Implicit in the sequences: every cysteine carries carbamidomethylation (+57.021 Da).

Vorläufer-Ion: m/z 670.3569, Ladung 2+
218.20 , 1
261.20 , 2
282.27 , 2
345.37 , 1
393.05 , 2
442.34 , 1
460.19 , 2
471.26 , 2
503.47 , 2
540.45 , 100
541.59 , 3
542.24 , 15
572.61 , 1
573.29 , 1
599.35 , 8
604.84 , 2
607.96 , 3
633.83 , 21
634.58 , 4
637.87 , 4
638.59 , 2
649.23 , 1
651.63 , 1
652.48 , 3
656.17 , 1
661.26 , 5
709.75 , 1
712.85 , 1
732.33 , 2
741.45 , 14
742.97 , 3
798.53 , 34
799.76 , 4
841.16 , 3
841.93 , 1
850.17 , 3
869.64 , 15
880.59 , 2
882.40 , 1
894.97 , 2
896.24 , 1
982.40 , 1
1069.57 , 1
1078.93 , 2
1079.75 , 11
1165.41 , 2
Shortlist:
1. MEPLAGPALDAVR: 0.99
Molecular formula: C58H98N16O18S; Theoretical neutral mass: 1338.6966 Da; Mass error: +2.0 ppm; Matched intensity: 71%; Cleavages seen: 6 of 12; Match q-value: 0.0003; Neutral mass: 1338.699 Da
Peak identities:
460.19  y4
741.45  y7 +PAL
798.53  y8 +G
869.64  y9 +A
1079.75  y11 +PL
540.45  y11²⁺
604.84  y12²⁺ +E
261.20  b2 +ME
471.26  b4 +PL
542.24  b5 +A
599.35  b6 +G
661.26  precursor-H2O²⁺

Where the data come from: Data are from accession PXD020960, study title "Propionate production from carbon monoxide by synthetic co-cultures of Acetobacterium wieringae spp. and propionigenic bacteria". Species in the dataset: Acetobacterium wieringae and Anaerotignum neopropionicum DSM 3847. The proteins had been digested by trypsin. Spectra from LTQ Orbitrap, fragmentation method CID. Expect fragment mass errors of up to 0.5 m/z.